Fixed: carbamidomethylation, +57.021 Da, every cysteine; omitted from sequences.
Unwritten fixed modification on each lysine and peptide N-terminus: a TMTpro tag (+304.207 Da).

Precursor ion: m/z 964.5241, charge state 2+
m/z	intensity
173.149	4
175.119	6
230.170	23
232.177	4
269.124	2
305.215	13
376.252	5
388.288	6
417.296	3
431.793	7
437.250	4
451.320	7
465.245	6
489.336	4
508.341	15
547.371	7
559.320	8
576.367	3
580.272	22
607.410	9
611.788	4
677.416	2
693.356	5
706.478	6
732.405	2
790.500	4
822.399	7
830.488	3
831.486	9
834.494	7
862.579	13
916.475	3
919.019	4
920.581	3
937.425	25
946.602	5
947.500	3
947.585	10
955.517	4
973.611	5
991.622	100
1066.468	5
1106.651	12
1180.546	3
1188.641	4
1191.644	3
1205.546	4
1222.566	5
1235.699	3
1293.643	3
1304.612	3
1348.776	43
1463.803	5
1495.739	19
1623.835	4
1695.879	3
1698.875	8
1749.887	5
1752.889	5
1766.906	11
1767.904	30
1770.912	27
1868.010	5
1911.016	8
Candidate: CDLEDERVVGK, probability 99%
Formula: C69[13C]14H140N18[15N]4O27S; Precursor error: +0.3 ppm
Ions assigned:
intact tag 305.215
y5^2 431.793
a1 437.250
y1 451.320
b1 465.245
y2 508.341
b2 580.272
y3 607.410
b7^2 611.788
b3 693.356
y4 706.478
y10^2 732.405
b4 822.399
y5 862.579
b5 937.425
p-H2O^2 955.517
y6-H2O 973.611
y6 991.622
b6 1066.468
y7 1106.651
b7-NH3 1205.546
b7 1222.566
y8 1235.699
b8-NH3 1304.612
y9 1348.776
y10 1463.803

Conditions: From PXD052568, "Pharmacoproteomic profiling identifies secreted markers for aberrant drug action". The sample derives from Homo sapiens. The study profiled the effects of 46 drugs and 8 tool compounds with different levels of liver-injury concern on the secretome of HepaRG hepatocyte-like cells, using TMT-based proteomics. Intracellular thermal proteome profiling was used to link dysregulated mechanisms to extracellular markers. The digestion used trypsin.